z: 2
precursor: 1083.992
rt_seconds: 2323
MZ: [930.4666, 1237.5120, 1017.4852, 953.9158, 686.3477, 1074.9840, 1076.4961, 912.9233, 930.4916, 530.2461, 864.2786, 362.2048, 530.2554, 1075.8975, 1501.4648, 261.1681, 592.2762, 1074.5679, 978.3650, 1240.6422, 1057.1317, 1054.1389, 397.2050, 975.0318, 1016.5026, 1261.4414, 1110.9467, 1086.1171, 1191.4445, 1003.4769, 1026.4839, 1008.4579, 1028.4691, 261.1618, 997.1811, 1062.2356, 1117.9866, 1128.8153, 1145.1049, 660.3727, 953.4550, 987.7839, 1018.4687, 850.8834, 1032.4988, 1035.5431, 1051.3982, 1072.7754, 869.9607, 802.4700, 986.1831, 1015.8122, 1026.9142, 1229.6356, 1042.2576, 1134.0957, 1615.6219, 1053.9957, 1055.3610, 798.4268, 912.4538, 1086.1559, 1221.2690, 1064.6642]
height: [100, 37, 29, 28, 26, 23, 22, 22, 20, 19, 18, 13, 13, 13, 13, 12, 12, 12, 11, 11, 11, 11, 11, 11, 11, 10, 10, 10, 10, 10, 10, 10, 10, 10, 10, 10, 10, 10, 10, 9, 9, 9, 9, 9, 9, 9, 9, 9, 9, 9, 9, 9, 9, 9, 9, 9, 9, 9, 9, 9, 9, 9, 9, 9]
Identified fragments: y5+ = 530.2461; y6+ = 686.3477; y8+ = 930.4666; y17++ = 953.9158; b2+ = 261.1618; b3+ = 362.2048; b11+ = 1237.5120; b18++ = 1017.4852; y8-H2O+ = 912.4538; b18-H2O++ = 1008.4579; parent-H2O++ = 1074.9840; int PEGL = 397.2050
Assignment: LFTDDSDSENLPFRPEGLD
How sure: 0.90
Runners-up: none found
Modifications: none; Formula: C94H139N23O36; Monoisotopic mass: 2165.9753 Da; Explained intensity: 36%; Protein match: Peptide YY (Pyy, Q9EPS2); Protein positions: 78-96; Species: Mus musculus; Precursor neutral mass: 2165.969 Da; Stretches of unproven order: L1-F2, D4-L11, P12-F13, P15-L18

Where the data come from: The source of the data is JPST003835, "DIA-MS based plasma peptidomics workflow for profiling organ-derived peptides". The sample originates from Mus musculus. Sample conditions: material: pancreas; extract: endogenous peptide extract. Which protease was used? None; the peptides were measured undigested. The instrument was timsTOF HT.